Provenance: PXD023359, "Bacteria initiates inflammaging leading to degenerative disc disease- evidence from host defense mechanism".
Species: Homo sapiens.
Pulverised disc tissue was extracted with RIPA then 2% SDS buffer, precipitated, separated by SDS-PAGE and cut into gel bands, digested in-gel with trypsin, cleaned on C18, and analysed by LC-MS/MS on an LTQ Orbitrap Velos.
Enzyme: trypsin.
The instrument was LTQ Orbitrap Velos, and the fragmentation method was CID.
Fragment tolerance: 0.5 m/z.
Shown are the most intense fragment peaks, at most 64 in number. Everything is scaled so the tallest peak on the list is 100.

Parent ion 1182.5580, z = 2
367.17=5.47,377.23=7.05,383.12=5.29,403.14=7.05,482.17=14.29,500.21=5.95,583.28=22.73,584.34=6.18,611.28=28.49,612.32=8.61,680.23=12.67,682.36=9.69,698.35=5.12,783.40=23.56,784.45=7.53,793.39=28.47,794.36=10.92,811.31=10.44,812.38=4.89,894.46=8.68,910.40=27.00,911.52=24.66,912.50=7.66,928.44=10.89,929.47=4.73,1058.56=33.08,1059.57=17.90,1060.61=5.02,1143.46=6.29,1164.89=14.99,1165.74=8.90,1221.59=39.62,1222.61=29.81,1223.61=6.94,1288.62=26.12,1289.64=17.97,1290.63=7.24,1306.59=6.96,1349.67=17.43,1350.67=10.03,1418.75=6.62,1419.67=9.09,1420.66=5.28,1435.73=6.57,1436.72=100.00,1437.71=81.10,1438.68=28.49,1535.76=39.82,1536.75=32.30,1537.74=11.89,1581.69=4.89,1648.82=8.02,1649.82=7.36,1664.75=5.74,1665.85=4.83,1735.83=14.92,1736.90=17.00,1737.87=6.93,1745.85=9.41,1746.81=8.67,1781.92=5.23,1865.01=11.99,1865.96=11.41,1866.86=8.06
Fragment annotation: y12 1436.72; y12 isotope 1437.71; y13 1535.76; y10 1221.59; y9 1058.56; y13 isotope 1536.75; y10 isotope 1222.61; b5-H2O 611.28; b8-H2O 910.40; b11-H2O 1288.62; y7 783.40; y5 583.28; y9 isotope 1059.57; y11 1349.67; y15 isotope 1736.90; y15 1735.83; y4 or b4-H2O 482.17; y16 1865.01; y16 isotope 1865.96; b8 928.44; b7-H2O 811.31; y11 isotope 1350.67; y6 682.36; y12-NH3 1419.67; y8-NH3 894.46; b5-H2O isotope 612.32; y14 1648.82; y7 isotope 784.45; y14 isotope 1649.82; b11 1306.59; y12-H2O 1418.75; b12-H2O 1435.73; b10 1143.46; y5 isotope 584.34; b4 500.21; b14-H2O 1664.75; y3 367.17; b3-H2O 383.12; y12-NH3 isotope 1420.66; b15 1781.92; b6-H2O 698.35; b13 1581.69; b8 isotope 929.47
Candidate: E(me)PC(cam)VESLVSQYFQTVTDYGK
Probability: 85%
Could also be: something else [15%]
Modified residues: methylation on E1 and carbamidomethylation on C3
Matched intensity: 76%
Cleavages seen: 12 of 19
Protein's organism: Homo sapiens
Precursor neutral mass: 2363.101 Da
Residues whose order the peaks leave open: E1-V4, F12-Q13, T16-D17, Y18-K20